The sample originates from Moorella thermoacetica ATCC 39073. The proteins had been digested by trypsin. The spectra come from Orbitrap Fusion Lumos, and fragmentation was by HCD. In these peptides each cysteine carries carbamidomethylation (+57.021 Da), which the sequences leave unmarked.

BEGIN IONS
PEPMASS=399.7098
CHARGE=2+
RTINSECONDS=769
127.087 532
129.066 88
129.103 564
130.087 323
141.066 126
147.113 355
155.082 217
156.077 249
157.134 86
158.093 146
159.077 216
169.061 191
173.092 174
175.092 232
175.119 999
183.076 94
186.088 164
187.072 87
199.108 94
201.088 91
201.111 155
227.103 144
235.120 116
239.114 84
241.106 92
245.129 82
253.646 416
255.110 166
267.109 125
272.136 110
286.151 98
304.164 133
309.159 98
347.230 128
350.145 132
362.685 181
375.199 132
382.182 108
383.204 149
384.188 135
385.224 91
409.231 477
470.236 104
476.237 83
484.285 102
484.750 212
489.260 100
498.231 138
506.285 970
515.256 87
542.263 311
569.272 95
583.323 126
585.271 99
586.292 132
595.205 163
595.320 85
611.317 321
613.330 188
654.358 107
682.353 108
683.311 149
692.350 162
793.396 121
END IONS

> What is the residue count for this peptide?
The peptide is 7 residues long.

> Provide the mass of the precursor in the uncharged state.
In daltons, 797.405, from (m/z − 1.00728) × 2.

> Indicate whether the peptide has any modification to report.
Nope.

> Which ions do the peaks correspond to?
- y1 +K, 147.113
- y3 +TV, 347.230
- y4 +H, 484.285
- y5 +E, 613.330
- b2 +GQ, 186.088
- y1-H2O, 129.103
- y1-NH3, 130.087
- y5-H2O, 595.320
- y6-NH3²⁺, 362.685
- b2-NH3, 169.061
- a2, 158.093

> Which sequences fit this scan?
GQEHTVK (high)

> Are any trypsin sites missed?
No, none.

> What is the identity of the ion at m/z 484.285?
Ion y4 is the peak at m/z 484.285: the last 4 residues (HTVK), charge 1+.

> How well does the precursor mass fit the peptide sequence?
Using the theoretical m/z of 399.7089, one obtains an error of +2.4 ppm.

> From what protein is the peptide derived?
5-oxoprolinase (ATP-hydrolyzing) (Moth_1967, Q2RH24), residues 543 to 549; the same sequence is also encoded elsewhere (other genes: 1).